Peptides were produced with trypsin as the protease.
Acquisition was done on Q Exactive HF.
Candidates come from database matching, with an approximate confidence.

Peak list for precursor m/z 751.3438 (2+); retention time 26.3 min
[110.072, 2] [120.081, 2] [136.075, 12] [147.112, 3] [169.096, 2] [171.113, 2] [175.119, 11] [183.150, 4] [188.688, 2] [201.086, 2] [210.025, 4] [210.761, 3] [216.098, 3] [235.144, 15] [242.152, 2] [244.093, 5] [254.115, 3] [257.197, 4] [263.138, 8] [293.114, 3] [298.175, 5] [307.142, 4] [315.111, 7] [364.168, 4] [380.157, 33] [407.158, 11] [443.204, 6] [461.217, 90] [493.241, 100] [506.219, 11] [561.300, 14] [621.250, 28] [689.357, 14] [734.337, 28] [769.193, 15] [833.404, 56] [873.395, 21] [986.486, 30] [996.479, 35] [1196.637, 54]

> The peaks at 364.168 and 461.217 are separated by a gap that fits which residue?
The two peaks differ by 97.049; this matches proline (P), residue mass 97.053.

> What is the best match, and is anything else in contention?
YVNEYVLC[Carbamidomethyl]PGC[Carbamidomethyl]K
How sure: confident, 99%
Runners-up: none close

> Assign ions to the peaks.
136.075 immonium Y; 147.112 y1; 216.098 internal NE-28; 235.144 a2; 244.093 internal NE; 263.138 b2; 293.114 internal EY; 307.142 y2; 315.111 internal C[Carbamidomethyl]PG; 364.168 y3; 407.158 internal NEY; 461.217 y4; 506.219 b4; 621.250 y5; 734.337 y6; 833.404 y7; 996.479 y8

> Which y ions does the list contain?
y1, y2, y3, y4, y5, y6, y7 and y8.